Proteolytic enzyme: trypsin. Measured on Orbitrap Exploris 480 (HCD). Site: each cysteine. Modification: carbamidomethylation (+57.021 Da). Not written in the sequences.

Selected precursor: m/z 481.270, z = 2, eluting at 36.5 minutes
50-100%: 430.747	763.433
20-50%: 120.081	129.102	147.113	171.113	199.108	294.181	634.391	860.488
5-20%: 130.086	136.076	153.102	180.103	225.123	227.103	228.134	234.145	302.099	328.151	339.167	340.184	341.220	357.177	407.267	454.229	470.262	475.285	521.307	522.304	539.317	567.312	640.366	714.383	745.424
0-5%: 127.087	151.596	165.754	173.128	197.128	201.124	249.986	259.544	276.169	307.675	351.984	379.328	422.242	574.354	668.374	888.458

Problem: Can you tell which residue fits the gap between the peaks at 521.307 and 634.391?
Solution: Difference 113.084, in line with leucine or isoleucine (L/I) (residue mass 113.084).

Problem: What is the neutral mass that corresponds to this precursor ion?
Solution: Result 960.525 Da; calc: (m/z − 1.00728) × 2.

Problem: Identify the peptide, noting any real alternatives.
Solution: TPELNLFK (0.99)

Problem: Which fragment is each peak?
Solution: 430.75 is y7++, 763.43 is y6, 147.11 is y1, 634.39 is y5, 199.11 is b2, 171.11 is a2, 120.08 is imm(F), 294.18 is y2, 129.10 is y1-H2O, 860.49 is y7, 130.09 is y1-NH3, 227.10 is int PE, 567.31 is int PELNL, 357.18 is int ELN, 521.31 is y4, 454.23 is int PELN, 745.42 is y6-H2O, 228.13 is int LN, 407.27 is y3, 339.17 is int ELN-H2O, 340.18 is int PEL, 341.22 is int LNL, 470.26 is int ELNL, 328.15 is b3, 714.38 is int PELNLF, 276.17 is y2-H2O

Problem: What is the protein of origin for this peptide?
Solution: Glucose-6-phosphate 1-dehydrogenase (zwf, Q8XCJ6, Escherichia coli), residues 354 to 361.